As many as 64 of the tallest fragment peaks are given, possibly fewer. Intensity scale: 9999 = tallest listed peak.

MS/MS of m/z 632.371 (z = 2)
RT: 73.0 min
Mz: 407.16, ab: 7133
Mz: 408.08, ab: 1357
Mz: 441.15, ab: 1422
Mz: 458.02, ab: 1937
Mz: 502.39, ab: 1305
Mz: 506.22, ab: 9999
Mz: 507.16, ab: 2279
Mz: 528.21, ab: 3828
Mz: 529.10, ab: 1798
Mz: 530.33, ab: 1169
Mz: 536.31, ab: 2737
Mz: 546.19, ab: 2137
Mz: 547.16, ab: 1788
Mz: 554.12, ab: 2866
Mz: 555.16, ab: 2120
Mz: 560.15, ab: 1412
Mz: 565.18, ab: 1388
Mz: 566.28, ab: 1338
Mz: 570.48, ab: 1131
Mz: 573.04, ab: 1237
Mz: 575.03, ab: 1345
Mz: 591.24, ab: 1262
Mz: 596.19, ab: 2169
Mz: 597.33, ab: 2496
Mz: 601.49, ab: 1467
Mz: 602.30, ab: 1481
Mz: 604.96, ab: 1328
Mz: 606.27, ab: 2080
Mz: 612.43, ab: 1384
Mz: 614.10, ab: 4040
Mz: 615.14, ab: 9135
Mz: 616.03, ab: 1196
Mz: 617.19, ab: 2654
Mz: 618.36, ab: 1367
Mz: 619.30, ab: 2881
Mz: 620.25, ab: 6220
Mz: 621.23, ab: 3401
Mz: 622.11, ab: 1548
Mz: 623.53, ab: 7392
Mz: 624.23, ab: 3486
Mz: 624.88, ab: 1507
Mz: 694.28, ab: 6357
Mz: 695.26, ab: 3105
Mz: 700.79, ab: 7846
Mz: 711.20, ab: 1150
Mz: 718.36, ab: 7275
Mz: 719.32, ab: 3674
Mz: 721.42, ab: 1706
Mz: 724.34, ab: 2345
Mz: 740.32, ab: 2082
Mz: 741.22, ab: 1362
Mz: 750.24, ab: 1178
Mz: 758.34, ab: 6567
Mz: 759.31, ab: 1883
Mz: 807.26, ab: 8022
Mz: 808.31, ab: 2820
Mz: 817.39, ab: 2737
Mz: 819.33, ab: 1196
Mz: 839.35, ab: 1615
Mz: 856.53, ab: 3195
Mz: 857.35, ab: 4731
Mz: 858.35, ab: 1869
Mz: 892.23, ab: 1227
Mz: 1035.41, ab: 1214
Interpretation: EGFLVVLVPYK (very high)
Mods: none; Elemental formula: C63H98N12O15; Backbone bonds with an ion: 5 of 10; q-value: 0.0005; Measured neutral mass: 1262.727 Da; Residues the ladder does not order: E1-L4, P9-K11
Fragment annotation: 407.16 (y3), 408.08 (y3 13C), 506.22 (y4), 507.16 (y4 13C), 528.21 (b5-H2O), 529.10 (b5-H2O 13C), 546.19 (b5), 602.30 (y5-NH3), 619.30 (y5), 623.53 (parent-H2O++), 718.36 (y6), 719.32 (y6 13C), 740.32 (b7-H2O), 758.34 (b7), 759.31 (b7 13C), 817.39 (y7), 857.35 (b8), 858.35 (b8 13C)

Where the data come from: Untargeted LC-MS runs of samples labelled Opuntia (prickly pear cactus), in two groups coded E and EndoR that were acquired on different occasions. Digestion: trypsin. Fragmentation by CID. Low-resolution MS/MS; allow 0.5 m/z on fragment masses.